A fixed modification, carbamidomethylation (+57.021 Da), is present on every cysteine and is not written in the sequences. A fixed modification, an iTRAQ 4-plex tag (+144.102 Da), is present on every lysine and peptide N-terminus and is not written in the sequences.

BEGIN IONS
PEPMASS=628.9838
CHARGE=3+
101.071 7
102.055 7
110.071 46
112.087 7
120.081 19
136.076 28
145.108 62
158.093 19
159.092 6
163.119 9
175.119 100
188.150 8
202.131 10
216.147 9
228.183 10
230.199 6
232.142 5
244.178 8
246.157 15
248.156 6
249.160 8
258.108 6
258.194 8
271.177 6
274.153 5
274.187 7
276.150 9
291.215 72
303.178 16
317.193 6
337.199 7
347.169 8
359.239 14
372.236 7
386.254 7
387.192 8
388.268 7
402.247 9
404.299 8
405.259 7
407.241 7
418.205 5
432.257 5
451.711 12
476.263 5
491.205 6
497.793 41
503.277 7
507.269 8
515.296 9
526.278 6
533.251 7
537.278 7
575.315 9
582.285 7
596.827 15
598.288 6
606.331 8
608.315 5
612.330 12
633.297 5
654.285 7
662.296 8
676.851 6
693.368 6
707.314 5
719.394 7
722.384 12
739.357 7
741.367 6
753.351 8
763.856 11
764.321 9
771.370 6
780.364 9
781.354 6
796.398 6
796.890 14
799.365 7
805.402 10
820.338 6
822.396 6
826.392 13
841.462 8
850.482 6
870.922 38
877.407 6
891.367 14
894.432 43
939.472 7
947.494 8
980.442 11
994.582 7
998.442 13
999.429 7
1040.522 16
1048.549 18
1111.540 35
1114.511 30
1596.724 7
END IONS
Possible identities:
  MQEENDKFSEALR: 99%
Mods: only the fixed ones; Theoretical neutral mass: 1883.9291 Da; Error: +0.3 ppm; Share of listed intensity explained: 34%; Bond coverage: 9 of 12; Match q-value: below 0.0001; Protein match: Dynein axonemal intermediate chain 7 (Dnai7, Q6TDU8); Residues: 669-681; Neutral mass: 1883.930 Da
Identified fragments: 101.071 is immonium Q, 102.055 is immonium E, 112.087 is immonium R-NH3, 120.081 is immonium F, 145.108 is intact tag, 158.093 is y1-NH3, 175.119 is y1, 248.156 is a1, 271.177 is y2-NH3, 276.150 is b1, 359.239 is y3, 497.793 is y7(2+), 533.251 is b3, 575.315 is y5, 582.285 is b7(2+), 612.330 is y9(2+), 662.296 is b4, 676.851 is y10(2+), 722.384 is y6, 741.367 is y11(2+), 763.856 is b10(2+), 796.398 is y12-H2O(2+), 796.890 is y12-NH3(2+), 805.402 is y12(2+), 891.367 is b6, 994.582 is y7

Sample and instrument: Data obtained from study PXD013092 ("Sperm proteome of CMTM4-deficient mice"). Taxon: Mus musculus. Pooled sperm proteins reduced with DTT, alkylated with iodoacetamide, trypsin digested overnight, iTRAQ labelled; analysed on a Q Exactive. Recorded for this sample: material: sperm; itraq mix: Cmtm4 knockout and wild type. Digestion protease: trypsin. Measured on Q Exactive.